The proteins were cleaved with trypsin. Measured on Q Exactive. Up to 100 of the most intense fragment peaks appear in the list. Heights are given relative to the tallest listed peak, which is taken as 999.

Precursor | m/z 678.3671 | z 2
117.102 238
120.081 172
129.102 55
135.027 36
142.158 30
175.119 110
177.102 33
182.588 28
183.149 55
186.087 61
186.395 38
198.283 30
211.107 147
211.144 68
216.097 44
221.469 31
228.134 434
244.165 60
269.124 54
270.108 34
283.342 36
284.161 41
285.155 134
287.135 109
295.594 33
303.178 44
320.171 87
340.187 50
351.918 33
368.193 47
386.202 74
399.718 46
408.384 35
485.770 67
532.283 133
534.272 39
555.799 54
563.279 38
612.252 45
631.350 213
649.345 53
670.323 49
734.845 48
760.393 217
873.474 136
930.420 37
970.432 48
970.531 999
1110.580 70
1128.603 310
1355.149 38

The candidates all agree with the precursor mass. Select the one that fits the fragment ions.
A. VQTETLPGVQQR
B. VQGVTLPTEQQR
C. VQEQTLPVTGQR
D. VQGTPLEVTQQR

The peptide is VQGTPLEVTQQR (D).

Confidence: 99%
Peak labels:
y1 175.12
internal PL-CO 183.15
internal QG 186.09
b2-NH3 211.11
internal PL 211.14
b2 228.13
internal QGT-H2O 269.12
b3 285.16
internal QGT 287.14
y2 303.18
internal PLE 340.19
b4-H2O 368.19
b4 386.20
y8++ 485.77
y4 532.28
y10-H2O++ 555.80
y5 631.35
y6 760.39
y7 873.47
y8 970.53
y10-H2O 1110.58
y10 1128.60